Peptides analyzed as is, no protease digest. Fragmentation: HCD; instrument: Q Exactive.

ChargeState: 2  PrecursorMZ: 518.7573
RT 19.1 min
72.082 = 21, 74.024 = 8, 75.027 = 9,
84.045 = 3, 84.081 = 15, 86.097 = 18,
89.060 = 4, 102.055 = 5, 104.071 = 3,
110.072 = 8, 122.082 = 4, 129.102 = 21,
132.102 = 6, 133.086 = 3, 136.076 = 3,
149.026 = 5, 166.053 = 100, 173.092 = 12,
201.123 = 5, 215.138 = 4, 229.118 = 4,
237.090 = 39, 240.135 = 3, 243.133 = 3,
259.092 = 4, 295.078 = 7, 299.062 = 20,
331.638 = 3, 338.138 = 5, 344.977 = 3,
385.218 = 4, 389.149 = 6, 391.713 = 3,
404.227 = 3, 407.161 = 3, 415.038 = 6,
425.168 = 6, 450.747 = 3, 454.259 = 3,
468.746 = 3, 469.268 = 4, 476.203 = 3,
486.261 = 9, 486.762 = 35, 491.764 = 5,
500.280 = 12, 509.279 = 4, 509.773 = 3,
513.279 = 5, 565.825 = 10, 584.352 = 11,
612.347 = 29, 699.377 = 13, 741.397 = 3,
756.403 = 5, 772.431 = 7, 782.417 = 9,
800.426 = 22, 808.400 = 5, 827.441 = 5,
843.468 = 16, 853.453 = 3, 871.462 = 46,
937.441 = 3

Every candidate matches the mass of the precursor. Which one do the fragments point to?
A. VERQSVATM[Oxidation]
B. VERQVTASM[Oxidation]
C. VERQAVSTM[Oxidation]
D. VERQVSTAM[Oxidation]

D.

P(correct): 0.99
Peak labels: 166.05 (y(1)); 237.09 (y(2)); 338.14 (y(3)); 425.17 (y(4)); 808.40 (y(7)); 937.44 (y(8)); 229.12 (b(2)); 385.22 (b(3)); 513.28 (b(4)); 612.35 (b(5)); 699.38 (b(6)); 800.43 (b(7)); 871.46 (b(8)); 173.09 (y(2)-CH4SO); 407.16 (y(4)-H2O); 782.42 (b(7)-H2O); 391.71 (b(7)-H2O^2); 853.45 (b(8)-H2O); 201.12 (a(2)); 584.35 (a(5)); 772.43 (a(7)); 843.47 (a(8)); 486.76 (prec-CH4SO^2); 72.08 (immonium V); 84.05 (immonium E-H2O); 102.06 (immonium E)